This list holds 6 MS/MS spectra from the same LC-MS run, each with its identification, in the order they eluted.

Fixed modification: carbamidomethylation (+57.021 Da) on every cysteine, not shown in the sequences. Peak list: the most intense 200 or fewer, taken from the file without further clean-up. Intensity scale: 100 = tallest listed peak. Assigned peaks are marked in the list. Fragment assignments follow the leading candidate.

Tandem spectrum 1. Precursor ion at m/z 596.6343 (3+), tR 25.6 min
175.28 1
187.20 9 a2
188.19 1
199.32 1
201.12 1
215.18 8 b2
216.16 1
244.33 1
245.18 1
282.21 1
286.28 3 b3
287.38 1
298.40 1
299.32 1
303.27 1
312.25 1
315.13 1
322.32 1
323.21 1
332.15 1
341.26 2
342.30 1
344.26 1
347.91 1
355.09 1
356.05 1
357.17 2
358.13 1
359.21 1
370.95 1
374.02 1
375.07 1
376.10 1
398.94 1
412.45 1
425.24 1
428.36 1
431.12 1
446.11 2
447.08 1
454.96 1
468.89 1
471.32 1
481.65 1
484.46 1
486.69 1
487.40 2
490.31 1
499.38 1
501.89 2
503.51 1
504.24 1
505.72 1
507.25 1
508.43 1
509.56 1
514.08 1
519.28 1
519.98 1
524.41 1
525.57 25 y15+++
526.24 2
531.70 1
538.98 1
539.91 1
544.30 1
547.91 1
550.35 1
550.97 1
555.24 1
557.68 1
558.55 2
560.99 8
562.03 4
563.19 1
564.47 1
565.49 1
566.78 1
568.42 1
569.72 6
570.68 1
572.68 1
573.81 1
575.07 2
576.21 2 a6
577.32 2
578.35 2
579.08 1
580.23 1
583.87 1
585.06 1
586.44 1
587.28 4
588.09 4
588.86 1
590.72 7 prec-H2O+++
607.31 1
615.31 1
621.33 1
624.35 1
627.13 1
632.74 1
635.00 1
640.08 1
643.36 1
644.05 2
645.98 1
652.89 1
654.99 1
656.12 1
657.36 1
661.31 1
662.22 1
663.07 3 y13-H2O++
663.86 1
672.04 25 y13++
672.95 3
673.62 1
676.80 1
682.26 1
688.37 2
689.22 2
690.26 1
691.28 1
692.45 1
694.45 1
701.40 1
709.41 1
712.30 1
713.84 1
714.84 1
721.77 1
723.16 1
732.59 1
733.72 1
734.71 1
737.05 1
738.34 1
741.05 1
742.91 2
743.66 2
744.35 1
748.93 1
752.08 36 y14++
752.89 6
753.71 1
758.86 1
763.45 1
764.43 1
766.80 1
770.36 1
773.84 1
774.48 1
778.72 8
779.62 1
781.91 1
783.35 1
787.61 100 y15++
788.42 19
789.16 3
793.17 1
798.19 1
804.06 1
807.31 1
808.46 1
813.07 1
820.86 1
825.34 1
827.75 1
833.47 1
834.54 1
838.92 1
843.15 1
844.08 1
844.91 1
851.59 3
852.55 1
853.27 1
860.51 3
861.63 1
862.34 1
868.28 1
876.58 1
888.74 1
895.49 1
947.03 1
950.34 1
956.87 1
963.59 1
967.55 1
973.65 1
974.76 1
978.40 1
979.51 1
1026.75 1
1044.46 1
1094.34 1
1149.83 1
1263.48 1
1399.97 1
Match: TLACGTGTCATVAVLHR
P(correct): 90%
Could also be: none close
PTMs: only the fixed ones
Molecular formula: C73H126N24O24S2
Matched intensity: 52%
Bonds covered: 3 of 16
Neutral mass: 1786.881 Da
Order not shown by the fragments: T1-L2, G5-R17

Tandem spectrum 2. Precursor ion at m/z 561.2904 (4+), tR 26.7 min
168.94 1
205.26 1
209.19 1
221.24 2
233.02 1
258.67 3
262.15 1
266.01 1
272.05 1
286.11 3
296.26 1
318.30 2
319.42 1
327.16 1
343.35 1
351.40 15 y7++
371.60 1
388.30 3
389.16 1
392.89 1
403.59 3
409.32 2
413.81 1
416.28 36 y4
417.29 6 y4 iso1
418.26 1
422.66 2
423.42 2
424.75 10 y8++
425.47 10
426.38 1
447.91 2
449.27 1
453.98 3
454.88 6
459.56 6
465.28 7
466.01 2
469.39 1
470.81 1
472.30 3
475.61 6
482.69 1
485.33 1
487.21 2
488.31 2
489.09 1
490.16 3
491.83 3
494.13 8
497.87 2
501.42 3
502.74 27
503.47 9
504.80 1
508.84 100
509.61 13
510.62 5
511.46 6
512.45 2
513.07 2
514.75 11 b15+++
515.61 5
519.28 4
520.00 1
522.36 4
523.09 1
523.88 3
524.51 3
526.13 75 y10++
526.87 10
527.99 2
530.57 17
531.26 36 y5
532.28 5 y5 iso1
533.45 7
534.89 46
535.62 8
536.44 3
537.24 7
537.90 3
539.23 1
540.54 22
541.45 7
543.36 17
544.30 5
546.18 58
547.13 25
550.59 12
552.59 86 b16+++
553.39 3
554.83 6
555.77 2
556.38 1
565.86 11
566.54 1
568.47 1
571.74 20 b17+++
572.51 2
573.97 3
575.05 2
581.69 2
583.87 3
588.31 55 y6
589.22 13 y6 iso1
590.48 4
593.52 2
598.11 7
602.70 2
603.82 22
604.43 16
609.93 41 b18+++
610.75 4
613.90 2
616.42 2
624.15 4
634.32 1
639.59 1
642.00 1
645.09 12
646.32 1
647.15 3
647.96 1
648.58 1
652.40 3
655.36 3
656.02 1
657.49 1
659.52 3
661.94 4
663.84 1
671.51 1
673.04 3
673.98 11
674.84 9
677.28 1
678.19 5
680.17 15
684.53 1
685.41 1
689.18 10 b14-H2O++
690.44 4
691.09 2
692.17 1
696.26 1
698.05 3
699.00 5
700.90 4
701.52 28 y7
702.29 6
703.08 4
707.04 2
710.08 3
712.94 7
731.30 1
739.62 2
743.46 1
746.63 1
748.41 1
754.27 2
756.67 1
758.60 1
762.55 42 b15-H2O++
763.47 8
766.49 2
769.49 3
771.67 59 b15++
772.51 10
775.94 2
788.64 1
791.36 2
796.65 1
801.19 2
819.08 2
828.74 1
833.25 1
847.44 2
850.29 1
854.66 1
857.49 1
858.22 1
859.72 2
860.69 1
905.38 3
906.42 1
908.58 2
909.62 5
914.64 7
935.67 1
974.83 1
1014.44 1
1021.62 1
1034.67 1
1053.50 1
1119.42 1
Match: YGHRPIALIGGGTTM[+15.9949]IGDPSGR
P(correct): 99%
Could also be: none close
PTMs: oxidation on M15
Molecular formula: C96H156N30O30S
Matched intensity: 39%
Bonds covered: 6 of 21
Neutral mass: 2241.132 Da
Order not shown by the fragments: Y1-G12, P19-R22

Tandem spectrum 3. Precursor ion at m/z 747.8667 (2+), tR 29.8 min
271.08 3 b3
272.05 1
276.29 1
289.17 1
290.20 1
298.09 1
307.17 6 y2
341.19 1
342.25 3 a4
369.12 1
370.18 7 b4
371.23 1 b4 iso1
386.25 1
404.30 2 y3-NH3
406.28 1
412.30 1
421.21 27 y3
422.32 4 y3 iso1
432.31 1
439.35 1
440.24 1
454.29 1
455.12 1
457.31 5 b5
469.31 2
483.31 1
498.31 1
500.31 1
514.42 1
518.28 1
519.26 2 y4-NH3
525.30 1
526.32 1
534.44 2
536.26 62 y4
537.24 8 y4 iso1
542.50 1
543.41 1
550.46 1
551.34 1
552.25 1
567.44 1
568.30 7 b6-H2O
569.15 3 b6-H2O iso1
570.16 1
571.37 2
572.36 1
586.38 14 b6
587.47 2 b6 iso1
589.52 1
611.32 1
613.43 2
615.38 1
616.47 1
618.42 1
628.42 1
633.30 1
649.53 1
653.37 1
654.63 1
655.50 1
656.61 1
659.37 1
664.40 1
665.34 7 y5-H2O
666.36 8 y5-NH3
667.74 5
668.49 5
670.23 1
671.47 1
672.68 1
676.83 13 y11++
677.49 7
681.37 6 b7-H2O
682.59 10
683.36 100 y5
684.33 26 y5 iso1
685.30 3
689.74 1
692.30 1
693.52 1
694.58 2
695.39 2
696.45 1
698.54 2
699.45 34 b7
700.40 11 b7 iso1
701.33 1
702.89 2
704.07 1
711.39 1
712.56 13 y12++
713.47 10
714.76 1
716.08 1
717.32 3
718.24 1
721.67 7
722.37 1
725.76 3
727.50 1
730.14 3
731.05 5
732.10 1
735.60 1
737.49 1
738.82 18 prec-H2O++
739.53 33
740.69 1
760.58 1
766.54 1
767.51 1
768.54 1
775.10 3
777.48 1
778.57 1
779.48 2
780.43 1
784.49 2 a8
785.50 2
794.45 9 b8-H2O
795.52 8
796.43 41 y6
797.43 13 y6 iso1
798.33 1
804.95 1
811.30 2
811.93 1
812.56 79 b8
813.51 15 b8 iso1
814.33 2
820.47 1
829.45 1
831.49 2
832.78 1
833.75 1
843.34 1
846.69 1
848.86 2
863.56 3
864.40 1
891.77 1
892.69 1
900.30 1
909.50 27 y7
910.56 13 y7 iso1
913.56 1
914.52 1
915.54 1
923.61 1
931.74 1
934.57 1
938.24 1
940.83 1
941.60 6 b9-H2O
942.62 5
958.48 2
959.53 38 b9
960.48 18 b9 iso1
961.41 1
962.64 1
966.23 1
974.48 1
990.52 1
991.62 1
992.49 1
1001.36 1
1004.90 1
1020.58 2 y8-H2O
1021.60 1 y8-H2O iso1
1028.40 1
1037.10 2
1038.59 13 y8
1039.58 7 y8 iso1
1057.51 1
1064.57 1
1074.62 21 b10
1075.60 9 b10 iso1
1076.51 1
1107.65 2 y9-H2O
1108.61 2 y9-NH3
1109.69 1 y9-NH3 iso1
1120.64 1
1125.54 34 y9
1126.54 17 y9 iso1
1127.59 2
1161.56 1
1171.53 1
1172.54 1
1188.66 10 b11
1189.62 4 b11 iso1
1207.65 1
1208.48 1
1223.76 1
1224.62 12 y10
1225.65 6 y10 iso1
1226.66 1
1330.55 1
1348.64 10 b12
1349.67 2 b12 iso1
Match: AAQVSELIFDNCK
P(correct): 99%
Could also be: none close
PTMs: only the fixed ones
Molecular formula: C64H103N17O22S
Matched intensity: 77%
Bonds covered: 12 of 12
Neutral mass: 1493.719 Da
Order not shown by the fragments: none

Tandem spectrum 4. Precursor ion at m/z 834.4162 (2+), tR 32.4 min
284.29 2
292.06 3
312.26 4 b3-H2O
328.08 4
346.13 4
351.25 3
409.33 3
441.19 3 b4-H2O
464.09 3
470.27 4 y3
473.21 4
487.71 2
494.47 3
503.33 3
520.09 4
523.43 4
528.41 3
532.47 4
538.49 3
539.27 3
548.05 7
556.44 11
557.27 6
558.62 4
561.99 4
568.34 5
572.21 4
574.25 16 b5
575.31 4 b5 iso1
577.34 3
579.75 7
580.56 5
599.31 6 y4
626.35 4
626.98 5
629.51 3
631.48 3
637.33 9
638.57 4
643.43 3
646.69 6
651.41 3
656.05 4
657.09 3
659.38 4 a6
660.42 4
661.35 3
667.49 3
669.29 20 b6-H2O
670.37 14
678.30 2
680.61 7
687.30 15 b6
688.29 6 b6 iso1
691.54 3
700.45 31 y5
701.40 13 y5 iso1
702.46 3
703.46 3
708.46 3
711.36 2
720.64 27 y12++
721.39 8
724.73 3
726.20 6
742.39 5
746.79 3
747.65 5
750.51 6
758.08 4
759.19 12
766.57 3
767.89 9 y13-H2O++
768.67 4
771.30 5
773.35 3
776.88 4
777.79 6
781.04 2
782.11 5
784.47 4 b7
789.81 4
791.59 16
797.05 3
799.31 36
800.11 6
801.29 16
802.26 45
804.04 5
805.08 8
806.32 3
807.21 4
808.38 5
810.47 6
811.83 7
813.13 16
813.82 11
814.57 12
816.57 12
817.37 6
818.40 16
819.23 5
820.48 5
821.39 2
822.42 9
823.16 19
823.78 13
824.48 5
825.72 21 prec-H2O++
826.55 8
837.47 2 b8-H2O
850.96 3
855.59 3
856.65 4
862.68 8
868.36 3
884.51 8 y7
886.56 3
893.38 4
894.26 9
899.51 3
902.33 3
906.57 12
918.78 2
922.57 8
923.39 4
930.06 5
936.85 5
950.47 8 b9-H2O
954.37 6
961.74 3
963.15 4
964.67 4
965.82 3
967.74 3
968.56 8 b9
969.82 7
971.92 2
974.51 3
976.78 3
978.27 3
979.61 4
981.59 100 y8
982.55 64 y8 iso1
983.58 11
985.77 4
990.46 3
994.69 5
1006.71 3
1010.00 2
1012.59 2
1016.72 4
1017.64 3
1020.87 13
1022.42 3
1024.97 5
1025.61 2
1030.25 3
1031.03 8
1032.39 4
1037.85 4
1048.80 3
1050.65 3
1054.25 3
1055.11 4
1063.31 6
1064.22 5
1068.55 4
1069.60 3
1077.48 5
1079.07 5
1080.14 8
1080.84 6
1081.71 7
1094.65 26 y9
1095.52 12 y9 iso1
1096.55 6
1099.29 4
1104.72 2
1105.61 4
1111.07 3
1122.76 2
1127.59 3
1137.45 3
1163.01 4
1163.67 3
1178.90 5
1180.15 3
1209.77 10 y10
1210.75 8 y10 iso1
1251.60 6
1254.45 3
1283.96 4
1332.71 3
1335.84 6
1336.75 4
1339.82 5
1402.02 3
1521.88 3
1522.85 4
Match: DLTEDLPAITEHWK
P(correct): 99%
Could also be: none close
PTMs: none
Molecular formula: C75H114N18O25
Matched intensity: 31%
Bonds covered: 8 of 13
Neutral mass: 1666.818 Da
Order not shown by the fragments: D1-L2, T3-E4, A8-I9, H12-K14

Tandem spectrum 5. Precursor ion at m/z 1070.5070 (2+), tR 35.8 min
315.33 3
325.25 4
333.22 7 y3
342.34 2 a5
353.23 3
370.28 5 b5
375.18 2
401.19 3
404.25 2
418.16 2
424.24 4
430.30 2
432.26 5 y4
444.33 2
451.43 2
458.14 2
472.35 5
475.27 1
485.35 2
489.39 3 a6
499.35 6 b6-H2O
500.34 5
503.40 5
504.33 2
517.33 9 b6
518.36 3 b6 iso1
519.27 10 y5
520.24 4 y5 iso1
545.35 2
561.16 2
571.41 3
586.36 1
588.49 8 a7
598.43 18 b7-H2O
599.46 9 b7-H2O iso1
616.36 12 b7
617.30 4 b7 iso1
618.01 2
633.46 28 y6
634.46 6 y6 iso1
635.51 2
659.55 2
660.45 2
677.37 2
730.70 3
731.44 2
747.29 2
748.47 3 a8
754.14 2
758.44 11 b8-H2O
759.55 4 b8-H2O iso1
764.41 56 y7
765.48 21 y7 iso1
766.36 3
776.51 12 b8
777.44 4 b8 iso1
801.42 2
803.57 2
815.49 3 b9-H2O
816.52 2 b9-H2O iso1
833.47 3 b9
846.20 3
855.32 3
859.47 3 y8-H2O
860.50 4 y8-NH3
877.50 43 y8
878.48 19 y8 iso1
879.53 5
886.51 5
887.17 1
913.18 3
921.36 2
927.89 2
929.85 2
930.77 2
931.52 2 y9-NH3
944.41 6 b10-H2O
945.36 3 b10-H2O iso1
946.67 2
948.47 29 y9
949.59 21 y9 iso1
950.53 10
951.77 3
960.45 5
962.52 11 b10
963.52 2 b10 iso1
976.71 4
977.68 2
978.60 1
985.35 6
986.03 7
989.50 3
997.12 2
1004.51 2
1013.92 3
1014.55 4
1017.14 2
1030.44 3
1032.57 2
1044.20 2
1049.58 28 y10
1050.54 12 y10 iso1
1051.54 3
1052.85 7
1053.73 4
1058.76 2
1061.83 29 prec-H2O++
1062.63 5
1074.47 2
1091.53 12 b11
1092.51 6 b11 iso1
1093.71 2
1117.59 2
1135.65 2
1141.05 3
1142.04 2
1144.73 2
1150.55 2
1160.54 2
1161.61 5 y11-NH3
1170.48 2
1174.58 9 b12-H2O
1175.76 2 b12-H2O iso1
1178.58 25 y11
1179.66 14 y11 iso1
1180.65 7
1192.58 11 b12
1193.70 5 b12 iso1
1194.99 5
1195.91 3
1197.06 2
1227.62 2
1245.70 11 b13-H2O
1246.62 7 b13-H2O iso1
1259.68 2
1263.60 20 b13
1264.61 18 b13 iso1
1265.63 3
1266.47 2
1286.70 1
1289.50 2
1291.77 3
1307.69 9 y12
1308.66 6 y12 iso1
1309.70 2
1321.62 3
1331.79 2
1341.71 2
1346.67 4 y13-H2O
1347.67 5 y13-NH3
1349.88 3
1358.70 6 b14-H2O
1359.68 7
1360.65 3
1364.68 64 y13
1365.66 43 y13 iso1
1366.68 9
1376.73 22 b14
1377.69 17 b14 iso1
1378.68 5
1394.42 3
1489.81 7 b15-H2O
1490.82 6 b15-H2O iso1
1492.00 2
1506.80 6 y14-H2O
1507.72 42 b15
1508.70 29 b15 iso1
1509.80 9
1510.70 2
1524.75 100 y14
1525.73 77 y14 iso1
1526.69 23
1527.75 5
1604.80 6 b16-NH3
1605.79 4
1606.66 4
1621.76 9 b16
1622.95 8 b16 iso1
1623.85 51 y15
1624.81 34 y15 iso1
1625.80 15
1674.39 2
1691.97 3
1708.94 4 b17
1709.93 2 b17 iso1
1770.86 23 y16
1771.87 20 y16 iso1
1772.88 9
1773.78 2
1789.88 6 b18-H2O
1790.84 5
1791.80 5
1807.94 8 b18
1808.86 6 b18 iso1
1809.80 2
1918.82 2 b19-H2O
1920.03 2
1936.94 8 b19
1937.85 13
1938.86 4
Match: LGAGAFVCGEETALMNSVEGK
P(correct): 99%
Could also be: none close
PTMs: only the fixed ones
Molecular formula: C90H146N24O32S2
Matched intensity: 76%
Bonds covered: 15 of 20
Neutral mass: 2138.999 Da
Order not shown by the fragments: L1-A5, G20-K21

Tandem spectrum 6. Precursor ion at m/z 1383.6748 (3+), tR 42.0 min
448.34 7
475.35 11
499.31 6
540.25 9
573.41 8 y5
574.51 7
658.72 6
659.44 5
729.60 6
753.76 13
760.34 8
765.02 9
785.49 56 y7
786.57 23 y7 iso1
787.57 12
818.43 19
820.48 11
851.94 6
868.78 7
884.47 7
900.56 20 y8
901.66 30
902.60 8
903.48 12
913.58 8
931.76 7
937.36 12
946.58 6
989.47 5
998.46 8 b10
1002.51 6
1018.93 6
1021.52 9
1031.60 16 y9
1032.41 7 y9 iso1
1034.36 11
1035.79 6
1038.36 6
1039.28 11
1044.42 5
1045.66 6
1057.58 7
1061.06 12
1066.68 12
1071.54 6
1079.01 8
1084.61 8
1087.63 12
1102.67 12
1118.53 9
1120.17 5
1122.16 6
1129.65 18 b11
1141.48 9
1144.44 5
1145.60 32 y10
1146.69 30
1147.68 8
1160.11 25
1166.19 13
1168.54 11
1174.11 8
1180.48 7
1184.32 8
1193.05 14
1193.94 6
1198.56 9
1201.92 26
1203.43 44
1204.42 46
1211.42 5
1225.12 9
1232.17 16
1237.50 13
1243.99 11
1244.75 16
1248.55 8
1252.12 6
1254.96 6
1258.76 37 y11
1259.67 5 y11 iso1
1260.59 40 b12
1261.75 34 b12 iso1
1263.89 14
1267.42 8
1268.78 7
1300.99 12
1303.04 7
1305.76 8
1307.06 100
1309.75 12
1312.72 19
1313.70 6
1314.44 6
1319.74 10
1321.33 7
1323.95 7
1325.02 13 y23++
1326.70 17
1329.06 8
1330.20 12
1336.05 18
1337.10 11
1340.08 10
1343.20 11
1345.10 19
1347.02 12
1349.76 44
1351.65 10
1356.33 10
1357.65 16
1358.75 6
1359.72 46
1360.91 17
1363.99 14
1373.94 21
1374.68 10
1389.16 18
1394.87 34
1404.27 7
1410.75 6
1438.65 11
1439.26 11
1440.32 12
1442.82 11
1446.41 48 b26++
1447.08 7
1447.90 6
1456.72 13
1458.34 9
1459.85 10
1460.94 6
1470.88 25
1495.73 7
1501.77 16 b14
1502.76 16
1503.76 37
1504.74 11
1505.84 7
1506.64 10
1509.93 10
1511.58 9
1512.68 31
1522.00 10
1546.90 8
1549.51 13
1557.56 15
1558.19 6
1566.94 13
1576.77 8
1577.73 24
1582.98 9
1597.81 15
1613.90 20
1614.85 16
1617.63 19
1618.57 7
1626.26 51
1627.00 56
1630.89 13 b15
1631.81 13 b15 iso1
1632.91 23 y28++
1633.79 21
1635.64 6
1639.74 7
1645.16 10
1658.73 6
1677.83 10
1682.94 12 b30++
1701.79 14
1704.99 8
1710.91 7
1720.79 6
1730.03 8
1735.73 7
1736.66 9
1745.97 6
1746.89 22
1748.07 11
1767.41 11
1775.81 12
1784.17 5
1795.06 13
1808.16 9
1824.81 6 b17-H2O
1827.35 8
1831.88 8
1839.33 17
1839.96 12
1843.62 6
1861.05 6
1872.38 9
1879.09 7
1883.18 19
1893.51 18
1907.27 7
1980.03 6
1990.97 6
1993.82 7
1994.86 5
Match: GVVIESGENLMMIQEDPTINYIDESILNMDPDVSVIR
P(correct): 90%
Could also be: none close
PTMs: none
Molecular formula: C178H290N44O63S3
Matched intensity: 17%
Bonds covered: 12 of 36
Neutral mass: 4148.003 Da
Order not shown by the fragments: G1-N9, I13-Q14, D16-I26, P31-D32, V33-R37

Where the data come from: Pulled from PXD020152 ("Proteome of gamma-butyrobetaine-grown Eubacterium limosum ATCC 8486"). Organism: Eubacterium limosum. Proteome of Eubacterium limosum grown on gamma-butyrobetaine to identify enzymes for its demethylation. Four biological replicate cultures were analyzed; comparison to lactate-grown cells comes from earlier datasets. Sample details: strain: ATCC 8486; genome: CP019962.1; material: cells; treatment: gamma-butyrobetaine as growth substrate; dose: 50 mM; medium: defined anaerobic low salt medium. The proteins were cleaved with trypsin. For these measurements the instrument was Orbitrap Fusion. Fragments were measured at unit resolution, so match them within 0.5 m/z.